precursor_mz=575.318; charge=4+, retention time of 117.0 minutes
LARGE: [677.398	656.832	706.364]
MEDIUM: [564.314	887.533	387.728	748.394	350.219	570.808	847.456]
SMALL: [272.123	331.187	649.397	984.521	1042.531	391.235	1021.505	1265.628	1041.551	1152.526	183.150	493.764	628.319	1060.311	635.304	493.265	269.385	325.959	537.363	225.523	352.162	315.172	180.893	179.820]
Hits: {"VIHVDLPIVGDVGHVLEDMLK": "99%"}
Elemental formula: C104H172N26O30S
Bonds covered: 14 of 20
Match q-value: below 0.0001
Organism: Paracoccus denitrificans
Peak identities: {"internal VGD": 272.123, "b3": 350.219, "internal HVD": 352.162, "b7^2": 387.728, "y3": 391.235, "b5": 564.314, "y10^2": 570.808, "y11^2": 628.319, "y5": 635.304, "y12^2": 656.832, "b6": 677.398, "y13^2": 706.364, "y6": 748.394, "y7": 847.456, "b8": 887.533, "y8": 984.521, "y9": 1041.551}

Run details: The sample was taken from Paracoccus denitrificans SD1. Conditions of this sample: material: cells. Proteolytic enzyme: trypsin. Instrument = Orbitrap Exploris 480; fragmentation = HCD.